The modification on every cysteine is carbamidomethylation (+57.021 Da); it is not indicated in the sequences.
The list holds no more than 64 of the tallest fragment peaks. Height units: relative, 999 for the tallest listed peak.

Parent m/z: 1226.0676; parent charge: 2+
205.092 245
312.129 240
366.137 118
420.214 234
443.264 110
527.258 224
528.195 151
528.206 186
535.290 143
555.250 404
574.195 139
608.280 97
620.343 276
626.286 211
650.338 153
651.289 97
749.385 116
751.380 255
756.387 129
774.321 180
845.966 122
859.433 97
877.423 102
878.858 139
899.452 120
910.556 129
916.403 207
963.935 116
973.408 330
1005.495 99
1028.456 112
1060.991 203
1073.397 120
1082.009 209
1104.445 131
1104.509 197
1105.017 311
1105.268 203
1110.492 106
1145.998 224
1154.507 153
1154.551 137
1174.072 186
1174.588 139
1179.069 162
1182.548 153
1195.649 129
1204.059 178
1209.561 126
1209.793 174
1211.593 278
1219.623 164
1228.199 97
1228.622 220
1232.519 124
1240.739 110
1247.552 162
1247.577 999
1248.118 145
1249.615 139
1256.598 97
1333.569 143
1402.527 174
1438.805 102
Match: SGVSHSAMTDMQTIQQEGVTSTR [99%]
Mods: none
Chemical formula: C97H163N31O39S2
Calculated mass: 2450.1166 Da
Precursor mass error: +1.7 ppm
Backbone bonds with an ion: 13 of 22
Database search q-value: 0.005
Observed mass: 2450.121 Da
Annotation: 312.129: internal SHS, 527.258: a6, 555.250: b6, 608.280: b7-H2O, 620.343: y6, 626.286: b7, 749.385: y7, 859.433: y8-H2O, 877.423: y8, 916.403: b17++, 973.408: b10, 1005.495: y9, 1060.991: y19++, 1104.445: b11, 1104.509: y20++, 1105.017: y20++ iso1, 1182.548: y22++, 1219.623: y11, 1232.519: b12, 1333.569: b13

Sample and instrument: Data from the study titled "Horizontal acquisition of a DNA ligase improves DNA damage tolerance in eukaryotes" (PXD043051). This one is from Adineta vaga. Experimental condition: material: whole animal soluble protein extract. The protease used was trypsin. Instrument used: timsTOF Pro.